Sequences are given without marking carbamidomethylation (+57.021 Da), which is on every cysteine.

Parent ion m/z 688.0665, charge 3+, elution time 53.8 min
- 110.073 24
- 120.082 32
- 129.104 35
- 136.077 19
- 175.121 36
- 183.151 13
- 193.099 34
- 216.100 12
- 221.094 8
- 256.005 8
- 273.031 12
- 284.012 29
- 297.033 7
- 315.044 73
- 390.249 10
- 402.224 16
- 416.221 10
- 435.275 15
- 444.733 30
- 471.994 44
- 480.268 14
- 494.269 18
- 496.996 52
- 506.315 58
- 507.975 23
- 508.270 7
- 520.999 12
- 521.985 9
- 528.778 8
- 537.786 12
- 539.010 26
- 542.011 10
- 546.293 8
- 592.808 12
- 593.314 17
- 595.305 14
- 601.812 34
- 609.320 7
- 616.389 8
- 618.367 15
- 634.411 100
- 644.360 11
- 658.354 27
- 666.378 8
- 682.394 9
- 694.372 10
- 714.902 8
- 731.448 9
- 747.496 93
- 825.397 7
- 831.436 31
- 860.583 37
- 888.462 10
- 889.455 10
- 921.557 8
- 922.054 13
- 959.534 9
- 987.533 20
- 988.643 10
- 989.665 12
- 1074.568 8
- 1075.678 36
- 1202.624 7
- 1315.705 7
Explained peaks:
175.121: y1+
435.275: y3+
506.315: y4+
634.411: y5+
747.496: y6+
860.583: y7+
988.643: y8+
1075.678: y9+
616.389: y11++
921.557: y16++
221.094: b2+
595.305: b5+
694.372: b6+
831.436: b7+
416.221: b7++
888.462: b8+
444.733: b8++
987.533: b9+
494.269: b9++
1074.568: b10+
537.786: b10++
1202.624: b11+
601.812: b11++
1315.705: b12+
658.354: b12++
714.902: b13++
528.778: b10-H2O++
592.808: b11-H2O++
193.099: a2+
666.378: a6+
959.534: a9+
682.394: p-NH3+++
216.100: SQ internal
110.073: Imm-H
120.082: Imm-F
136.077: Imm-Y
593.314: b11-H2O++ isotope
922.054: y16++ isotope
Best hit: GYFARVHGVSQLIKAFLR - confident
Modifications: none
Formula: C97H152N28O22
Monoisotopic mass: 2061.1636 Da
Source protein: Leucine carboxyl methyltransferase 1 (LCMT1, Q9UIC8)
Residues: 69-86
Species: Homo sapiens
Order not fixed by the main ion series: G1-Y2, F3-R5, F16-L17

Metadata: The biological source of the sample is Homo sapiens. The digestion used trypsin. The data were collected using HCD fragmentation.